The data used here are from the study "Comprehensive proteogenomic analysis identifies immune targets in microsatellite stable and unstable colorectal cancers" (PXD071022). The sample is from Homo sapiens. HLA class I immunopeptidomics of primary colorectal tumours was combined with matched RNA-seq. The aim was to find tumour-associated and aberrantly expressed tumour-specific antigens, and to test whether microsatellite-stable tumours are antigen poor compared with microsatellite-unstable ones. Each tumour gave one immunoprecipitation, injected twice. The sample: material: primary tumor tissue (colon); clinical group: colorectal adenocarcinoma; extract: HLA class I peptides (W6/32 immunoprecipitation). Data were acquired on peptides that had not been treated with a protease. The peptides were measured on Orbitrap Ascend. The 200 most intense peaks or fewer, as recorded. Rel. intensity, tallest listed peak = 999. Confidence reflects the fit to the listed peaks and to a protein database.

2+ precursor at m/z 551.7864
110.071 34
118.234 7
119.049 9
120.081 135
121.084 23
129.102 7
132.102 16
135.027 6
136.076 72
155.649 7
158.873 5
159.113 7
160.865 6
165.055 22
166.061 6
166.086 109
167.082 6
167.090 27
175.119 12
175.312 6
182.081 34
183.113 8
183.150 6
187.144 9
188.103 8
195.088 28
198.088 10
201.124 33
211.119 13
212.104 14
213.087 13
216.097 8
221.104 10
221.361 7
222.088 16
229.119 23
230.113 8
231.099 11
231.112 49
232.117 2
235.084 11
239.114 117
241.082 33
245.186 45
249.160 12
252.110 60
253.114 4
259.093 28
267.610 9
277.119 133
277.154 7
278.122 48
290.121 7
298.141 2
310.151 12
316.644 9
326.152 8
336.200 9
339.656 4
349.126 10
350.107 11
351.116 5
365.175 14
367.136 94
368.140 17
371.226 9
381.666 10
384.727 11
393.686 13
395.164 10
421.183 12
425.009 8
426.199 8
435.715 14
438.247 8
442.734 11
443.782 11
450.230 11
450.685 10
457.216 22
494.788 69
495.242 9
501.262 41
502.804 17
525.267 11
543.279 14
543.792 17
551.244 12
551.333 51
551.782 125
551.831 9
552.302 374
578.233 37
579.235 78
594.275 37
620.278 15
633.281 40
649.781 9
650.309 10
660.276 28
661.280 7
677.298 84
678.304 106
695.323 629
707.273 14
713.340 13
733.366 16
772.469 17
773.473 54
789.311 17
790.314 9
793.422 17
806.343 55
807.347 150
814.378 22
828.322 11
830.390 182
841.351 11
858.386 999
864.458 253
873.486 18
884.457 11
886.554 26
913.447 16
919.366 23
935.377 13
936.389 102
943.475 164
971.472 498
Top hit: THARNDYLL
P(correct): 0.99
PTMs: none | Chemical formula: C48H75N15O15 | Mass error: +1.4 ppm | Matched intensity: 53% | Bond coverage: 6 of 8 | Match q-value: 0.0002 | Measured neutral mass: 1101.558 Da
Ion assignments: [(132.102, "y1"), (245.186, "y2"), (793.422, "y6"), (864.458, "y7"), (501.262, "y8^2"), (239.114, "b2"), (310.151, "b3"), (695.323, "b6"), (858.386, "b7"), (971.472, "b8"), (221.104, "b2-H2O"), (339.656, "b6-NH3^2"), (421.183, "b7-NH3^2"), (211.119, "a2"), (830.390, "a7"), (943.475, "a8"), (543.279, "prec-NH3^2"), (551.782, "prec^2"), (249.160, "YL-CO internal"), (277.154, "YL internal"), (457.216, "ARND internal"), (110.071, "imm(H)"), (136.076, "imm(Y)")]
Probably mixed in: NHDPNVEEF, charge 2, m/z 550.74; its peaks: y1 166.086, b2 252.110, b3 367.136, b5 578.233, b6 677.298, b7 806.343